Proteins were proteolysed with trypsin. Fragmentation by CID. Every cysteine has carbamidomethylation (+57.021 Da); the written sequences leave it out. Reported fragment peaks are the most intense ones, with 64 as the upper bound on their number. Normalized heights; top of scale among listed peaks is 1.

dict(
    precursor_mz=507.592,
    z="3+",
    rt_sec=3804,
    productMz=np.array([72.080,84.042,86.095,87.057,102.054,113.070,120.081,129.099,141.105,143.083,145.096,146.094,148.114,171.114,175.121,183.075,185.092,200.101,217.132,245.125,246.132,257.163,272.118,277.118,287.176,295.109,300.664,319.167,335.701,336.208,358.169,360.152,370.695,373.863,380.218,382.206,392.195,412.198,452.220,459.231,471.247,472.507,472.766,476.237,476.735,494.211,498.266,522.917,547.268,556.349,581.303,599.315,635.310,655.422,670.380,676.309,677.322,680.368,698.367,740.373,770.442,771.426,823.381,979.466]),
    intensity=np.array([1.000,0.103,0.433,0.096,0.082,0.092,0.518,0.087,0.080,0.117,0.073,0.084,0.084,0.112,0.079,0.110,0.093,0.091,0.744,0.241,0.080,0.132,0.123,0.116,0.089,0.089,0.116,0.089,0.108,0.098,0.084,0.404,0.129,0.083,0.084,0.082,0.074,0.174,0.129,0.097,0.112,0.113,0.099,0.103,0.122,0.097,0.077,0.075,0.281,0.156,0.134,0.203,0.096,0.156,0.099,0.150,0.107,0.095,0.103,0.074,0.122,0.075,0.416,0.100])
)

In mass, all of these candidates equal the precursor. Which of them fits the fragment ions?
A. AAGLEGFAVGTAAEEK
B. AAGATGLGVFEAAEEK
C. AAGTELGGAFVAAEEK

B

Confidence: almost certain, 99%
Marked peaks: 476.237 [y4] | 547.268 [y5] | 676.309 [y6] | 823.381 [y7] | 412.198 [y7++] | 979.466 [y9] | 143.083 [b2] | 200.101 [b3] | 599.315 [b8] | 581.303 [b8-H2O] | 680.368 [b9-H2O] | 72.080 [imm. V] | 86.095 [imm. L/I] | 102.054 [imm. E] | 120.081 [imm. F]